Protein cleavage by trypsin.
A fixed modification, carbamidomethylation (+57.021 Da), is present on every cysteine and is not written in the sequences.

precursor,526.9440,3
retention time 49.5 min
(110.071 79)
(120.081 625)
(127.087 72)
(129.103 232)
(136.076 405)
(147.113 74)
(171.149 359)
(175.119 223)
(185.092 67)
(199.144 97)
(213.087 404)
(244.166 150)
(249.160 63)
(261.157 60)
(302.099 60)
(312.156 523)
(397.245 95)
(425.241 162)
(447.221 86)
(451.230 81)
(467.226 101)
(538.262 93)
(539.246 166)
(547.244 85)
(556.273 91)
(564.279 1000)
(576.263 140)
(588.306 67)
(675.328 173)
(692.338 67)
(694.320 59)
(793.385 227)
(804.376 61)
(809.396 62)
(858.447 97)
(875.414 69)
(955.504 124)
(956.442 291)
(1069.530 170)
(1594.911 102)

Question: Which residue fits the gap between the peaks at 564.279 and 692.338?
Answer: A gap of 128.059 fits glutamine (Q), residue mass 128.059.

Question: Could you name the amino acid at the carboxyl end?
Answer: R = arginine.

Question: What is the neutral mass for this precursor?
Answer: Evaluating 3 × (m/z − 1.00728) gives 1577.810 Da.

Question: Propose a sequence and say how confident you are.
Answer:
- VVPDVIYTQPYER (prob. 99%)

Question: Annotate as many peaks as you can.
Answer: {"imm. Y": 136.076, "a2": 171.149, "y1": 175.119, "int(PD-CO)": 185.092, "b2": 199.144, "int(PD)": 213.087, "int(VPD)": 312.156, "int(PDVI)": 425.241, "y3": 467.226, "y4": 564.279, "int(PDVIY)": 588.306, "y5": 692.338, "y6": 793.385, "y7": 956.442, "y8": 1069.530}